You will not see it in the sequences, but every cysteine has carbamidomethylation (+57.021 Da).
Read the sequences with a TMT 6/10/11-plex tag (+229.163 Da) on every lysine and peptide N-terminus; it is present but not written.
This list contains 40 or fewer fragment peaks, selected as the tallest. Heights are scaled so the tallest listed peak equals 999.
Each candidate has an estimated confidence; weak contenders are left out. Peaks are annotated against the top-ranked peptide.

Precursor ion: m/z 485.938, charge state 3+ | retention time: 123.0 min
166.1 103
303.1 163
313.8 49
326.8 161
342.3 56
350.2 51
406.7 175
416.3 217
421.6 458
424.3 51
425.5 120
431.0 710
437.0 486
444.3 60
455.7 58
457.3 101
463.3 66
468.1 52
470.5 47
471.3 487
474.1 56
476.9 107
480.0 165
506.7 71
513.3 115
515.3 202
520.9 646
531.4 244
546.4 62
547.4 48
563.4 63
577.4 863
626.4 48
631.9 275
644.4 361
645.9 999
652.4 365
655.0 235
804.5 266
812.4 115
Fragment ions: 166.1 is y1, 303.1 is y2, 326.8 is y5²⁺, 406.7 is y6²⁺, 416.3 is y3, 431.0 is b9³⁺, 444.3 is b2, 463.3 is y7²⁺, 471.3 is b6²⁺, 480.0 is precursor-H2O³⁺, 506.7 is y8²⁺, 513.3 is b3-H2O, 515.3 is y4, 520.9 is b7²⁺, 531.4 is b3, 563.4 is y9²⁺, 577.4 is b8²⁺, 626.4 is b4-H2O, 644.4 is b4, 645.9 is b9²⁺, 652.4 is y5, 804.5 is b5, 812.4 is y6
Putative peptide: TLSLCHVIHF, 99%
Molecular formula: C64[13C]4H107N16[15N]O16S | Bond coverage: 9 of 9 | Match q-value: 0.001 | Protein's organism: Homo sapiens | Residues whose order the peaks leave open: none

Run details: Origin (species): Homo sapiens. Sample details: run type: fraction series; strain: Jurkat; material: cells; health: T-cell acute lymphoblastic leukemia cell line; time: 4 hours; tmt channels: vehicle (DMSO) x3, ALV1 1 µM, ALV2 1 µM; fraction: 3. Enzyme used for proteolysis: trypsin. Measured on Orbitrap Fusion Lumos (CID). Fragment m/z values are accurate only to about 0.5.